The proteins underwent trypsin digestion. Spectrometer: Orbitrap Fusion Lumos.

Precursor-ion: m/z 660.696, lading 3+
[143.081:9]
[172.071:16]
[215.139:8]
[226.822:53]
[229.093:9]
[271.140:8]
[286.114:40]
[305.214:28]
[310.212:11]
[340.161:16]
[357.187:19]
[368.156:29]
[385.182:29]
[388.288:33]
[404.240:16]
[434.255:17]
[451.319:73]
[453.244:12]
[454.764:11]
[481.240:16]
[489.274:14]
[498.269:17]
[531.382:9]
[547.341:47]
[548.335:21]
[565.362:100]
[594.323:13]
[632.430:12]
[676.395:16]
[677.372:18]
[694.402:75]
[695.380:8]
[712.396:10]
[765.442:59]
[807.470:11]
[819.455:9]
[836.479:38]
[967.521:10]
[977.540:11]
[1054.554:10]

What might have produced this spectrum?
#1 NGGGVILTITSMAAENK[TMTpro], 99%

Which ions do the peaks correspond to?
451.319,y1
565.362,y2
694.402,y3
765.442,y4
836.479,y5
967.521,y6
1054.554,y7
172.071,b2
229.093,b3
286.114,b4
385.182,b5
498.269,b6
712.396,b8
548.335,y2-NH3
676.395,y3-H2O
677.372,y3-NH3
819.455,y5-NH3
368.156,b5-NH3
481.240,b6-NH3
594.323,b7-NH3
807.470,b9-H2O
357.187,a5
143.081,int. AA
215.139,int. LT
271.140,int. GGGV
305.214,cleaved tag

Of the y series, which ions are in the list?
y1, y2, y3, y4, y5, y6 and y7.

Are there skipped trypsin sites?
No missed cleavages.